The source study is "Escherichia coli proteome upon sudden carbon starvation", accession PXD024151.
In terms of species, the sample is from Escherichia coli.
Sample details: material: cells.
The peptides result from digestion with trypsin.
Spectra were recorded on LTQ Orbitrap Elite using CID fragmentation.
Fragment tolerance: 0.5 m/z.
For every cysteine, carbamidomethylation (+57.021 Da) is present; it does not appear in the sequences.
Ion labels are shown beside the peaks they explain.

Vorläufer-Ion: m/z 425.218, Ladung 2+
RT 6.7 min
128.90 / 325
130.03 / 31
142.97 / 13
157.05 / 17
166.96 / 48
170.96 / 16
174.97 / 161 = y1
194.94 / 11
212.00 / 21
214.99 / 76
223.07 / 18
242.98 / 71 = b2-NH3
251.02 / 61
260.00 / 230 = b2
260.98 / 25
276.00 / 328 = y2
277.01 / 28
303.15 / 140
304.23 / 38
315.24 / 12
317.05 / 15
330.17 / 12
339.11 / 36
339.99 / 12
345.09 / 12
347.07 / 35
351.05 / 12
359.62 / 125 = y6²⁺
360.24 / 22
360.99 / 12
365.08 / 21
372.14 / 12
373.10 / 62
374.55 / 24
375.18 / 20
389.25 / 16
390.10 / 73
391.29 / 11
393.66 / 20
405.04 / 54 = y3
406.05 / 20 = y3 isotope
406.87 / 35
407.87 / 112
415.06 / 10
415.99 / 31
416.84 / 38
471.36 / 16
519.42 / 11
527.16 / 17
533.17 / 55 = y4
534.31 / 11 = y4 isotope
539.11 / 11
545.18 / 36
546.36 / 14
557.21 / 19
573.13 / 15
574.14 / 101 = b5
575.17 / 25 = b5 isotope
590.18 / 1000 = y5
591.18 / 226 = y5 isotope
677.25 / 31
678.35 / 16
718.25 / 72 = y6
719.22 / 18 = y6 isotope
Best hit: MKGQETR [high, 99%]
PTMs: none; Calculated mass: 848.4174 Da; Intensity explained: 59%; Precursor neutral mass: 848.421 Da